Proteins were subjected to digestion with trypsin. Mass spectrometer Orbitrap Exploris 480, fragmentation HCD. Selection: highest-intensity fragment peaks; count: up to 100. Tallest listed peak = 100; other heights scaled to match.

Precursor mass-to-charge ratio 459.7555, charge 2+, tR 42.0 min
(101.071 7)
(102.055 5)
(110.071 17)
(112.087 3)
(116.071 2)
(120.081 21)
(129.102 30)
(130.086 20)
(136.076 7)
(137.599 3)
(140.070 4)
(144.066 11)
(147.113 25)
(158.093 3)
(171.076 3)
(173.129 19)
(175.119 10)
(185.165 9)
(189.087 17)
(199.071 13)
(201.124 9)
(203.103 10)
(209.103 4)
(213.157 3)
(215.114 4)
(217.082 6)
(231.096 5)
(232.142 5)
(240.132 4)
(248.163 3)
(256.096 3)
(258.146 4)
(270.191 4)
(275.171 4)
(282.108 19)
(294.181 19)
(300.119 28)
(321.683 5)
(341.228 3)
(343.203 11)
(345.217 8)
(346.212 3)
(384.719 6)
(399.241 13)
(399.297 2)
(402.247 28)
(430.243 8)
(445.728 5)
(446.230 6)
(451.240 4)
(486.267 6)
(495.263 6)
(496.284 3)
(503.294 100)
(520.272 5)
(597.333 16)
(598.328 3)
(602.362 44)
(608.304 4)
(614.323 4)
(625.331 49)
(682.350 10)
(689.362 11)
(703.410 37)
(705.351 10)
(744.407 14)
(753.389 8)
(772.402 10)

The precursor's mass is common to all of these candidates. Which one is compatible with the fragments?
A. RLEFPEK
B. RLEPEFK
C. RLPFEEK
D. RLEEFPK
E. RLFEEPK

Candidate B.

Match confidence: highly likely, 95%
Peak labels: 147.113 (y1), 294.181 (y2), 520.272 (y4), 270.191 (b2), 399.241 (b3), 496.284 (b4), 625.331 (b5), 772.402 (b6), 129.102 (y1-H2O), 130.086 (y1-NH3), 744.407 (y6-H2O), 240.132 (b4-NH3++), 608.304 (b5-NH3), 597.333 (a5), 451.240 (prec-NH3++), 102.055 (E immonium), 112.087 (R-NH3 immonium), 120.081 (F immonium)